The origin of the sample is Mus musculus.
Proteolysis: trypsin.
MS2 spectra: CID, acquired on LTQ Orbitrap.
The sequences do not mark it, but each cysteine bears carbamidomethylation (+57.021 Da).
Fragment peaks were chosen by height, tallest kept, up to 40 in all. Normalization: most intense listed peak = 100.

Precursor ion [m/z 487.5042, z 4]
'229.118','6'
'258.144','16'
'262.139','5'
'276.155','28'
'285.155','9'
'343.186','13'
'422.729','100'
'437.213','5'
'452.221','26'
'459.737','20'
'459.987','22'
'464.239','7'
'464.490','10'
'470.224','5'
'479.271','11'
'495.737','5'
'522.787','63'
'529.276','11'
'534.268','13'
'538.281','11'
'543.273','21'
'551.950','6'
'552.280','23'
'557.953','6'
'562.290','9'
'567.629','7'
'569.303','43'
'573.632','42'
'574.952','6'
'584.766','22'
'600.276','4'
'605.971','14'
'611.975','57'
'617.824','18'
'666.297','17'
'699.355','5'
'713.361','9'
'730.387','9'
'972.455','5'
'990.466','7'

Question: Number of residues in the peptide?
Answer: Length: 16 residues.

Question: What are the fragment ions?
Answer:
- 276.16: y2
- 422.73: y7++
- 479.27: y8++
- 522.79: y9++
- 617.82: y10++
- 699.36: y11++
- 573.63: y14+++
- 611.98: y15+++
- 229.12: b2
- 437.21: b4
- 713.36: b6
- 452.22: b7++
- 990.47: b8
- 495.74: b8++
- 552.28: b9++
- 557.95: b14+++
- 258.14: y2-H2O
- 972.46: b8-H2O
- 543.27: b9-H2O++
- 569.30: int(PSRLD)

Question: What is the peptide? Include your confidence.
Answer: LDAHLYW[+3.9949]SIPSRLDEK 0.90